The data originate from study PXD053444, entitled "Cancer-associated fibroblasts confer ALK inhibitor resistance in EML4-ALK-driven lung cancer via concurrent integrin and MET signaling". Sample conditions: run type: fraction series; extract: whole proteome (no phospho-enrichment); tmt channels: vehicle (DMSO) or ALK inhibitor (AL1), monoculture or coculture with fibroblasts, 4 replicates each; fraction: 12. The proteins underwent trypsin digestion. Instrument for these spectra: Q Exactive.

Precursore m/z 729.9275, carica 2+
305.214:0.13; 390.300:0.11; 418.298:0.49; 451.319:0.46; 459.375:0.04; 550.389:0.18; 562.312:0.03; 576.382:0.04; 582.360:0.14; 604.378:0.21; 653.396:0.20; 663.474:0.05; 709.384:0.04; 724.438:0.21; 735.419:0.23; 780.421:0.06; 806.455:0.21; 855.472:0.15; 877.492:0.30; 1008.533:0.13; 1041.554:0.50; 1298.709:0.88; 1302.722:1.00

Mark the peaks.
* 451.319 = y(1) +K[+304.2071]
* 582.360 = y(2) +M
* 653.396 = y(3) +A
* 724.438 = y(4) +A
* 855.472 = y(5) +M
* 1041.554 = y(6) +W
* 418.298 = b(1) +[+304.2071]-L
* 604.378 = b(2) +W
* 735.419 = b(3) +M
* 806.455 = b(4) +A
* 877.492 = b(5) +A
* 1008.533 = b(6) +M
* 390.300 = a(1)
* 576.382 = a(2)
* 305.214 = intact tag

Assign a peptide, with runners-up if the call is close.
[+304.2071]-LWMAAMK[+304.2071] (99%)

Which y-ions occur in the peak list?
y1, y2, y3, y4, y5 and y6.

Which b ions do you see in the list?
b1, b2, b3, b4, b5 and b6.

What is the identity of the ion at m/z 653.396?
The ion observed at m/z 653.396 is y(3). It represents the last 3 residues (AMK), charge 1+.